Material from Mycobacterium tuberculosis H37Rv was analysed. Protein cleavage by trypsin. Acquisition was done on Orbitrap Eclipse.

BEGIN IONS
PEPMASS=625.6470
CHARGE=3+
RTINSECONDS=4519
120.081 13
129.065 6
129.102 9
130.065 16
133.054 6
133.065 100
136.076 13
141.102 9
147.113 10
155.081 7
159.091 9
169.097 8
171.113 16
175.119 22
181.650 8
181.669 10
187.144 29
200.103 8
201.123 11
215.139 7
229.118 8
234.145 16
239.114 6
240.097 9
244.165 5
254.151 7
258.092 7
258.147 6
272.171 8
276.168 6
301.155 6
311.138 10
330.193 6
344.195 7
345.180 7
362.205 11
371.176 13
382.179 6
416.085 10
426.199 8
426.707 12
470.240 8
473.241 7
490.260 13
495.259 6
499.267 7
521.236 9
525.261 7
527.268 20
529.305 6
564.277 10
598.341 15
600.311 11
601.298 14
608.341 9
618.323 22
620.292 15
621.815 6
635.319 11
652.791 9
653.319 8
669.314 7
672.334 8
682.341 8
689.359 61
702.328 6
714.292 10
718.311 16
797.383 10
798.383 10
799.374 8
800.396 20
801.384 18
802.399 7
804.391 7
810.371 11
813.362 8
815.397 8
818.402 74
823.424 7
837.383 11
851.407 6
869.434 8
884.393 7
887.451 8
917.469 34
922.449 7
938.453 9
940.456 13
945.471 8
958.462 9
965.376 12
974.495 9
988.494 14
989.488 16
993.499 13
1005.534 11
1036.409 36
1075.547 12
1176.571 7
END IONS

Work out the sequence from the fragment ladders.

Since the precursor at m/z 625.6470 has charge 3+, its neutral mass is 1873.919 Da.

y series read C-terminus first; origin at water plus a proton (19.018):
y1 147.113: +128.095 = K
y2 234.145: +87.032 = S
y3 362.205: +128.060 = Q
y4 490.260: +128.055 = Q
y5 618.323: +128.063 = Q
y6 689.359: +71.036 = A
y7 818.402: +129.043 = E
y8 917.469: +99.067 = V
y9 988.494: +71.025 = A
y11 1176.571: +188.077 = a mass that would fit G + M, or S + T
From the end of the y ladder to the whole peptide (MH+): 698.36 = a gap (residues unknown)

b series, read from the N-terminus, starting from a proton (1.007):
b2 171.113: +170.106 = a mass that would fit A + V, or G + L/I
b3 258.147: +87.034 = S
b? 800.396: +542.249 = a gap (residues unknown)
b? 958.462: +158.066 = a mass that would fit A + S, or G + T

From b 258.147, y 1176.571 and the neutral mass: 441.22 = a gap (residues unknown)
From b 800.396, y 1176.571 and the neutral mass: 101.03 = T
From b 800.396, y 988.494 and the neutral mass: 87.04 = S

So far the sequence reads [170.106]S[441.22]TSAVEAQQQSK, with masses in place of the unread parts.

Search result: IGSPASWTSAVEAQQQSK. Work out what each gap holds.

170.106: IG, 170.106 by calculation
441.22: PASW, 441.201 by calculation
Whole peptide: calculated 1873.917 Da, measured 1873.919.

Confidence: very high
Ions assigned:
y1: 147.113
y2: 234.145
y3: 362.205
y4: 490.260
y5: 618.323
y6: 689.359
y6(2+): 345.180
y7: 818.402
y8: 917.469
y9: 988.494
y10: 1075.547
y11: 1176.571
b2: 171.113
b3: 258.147
b8: 800.396
b10: 958.462
y1-H2O: 129.102
y3-H2O: 344.195
y4-NH3: 473.241
y5-H2O: 600.311
y5-NH3: 601.298
y5-NH3(2+): 301.155
y6-NH3: 672.334
y7-NH3: 801.384
b6-H2O: 495.259
b10-H2O: 940.456
imm W: 159.091
y9 isotope: 989.488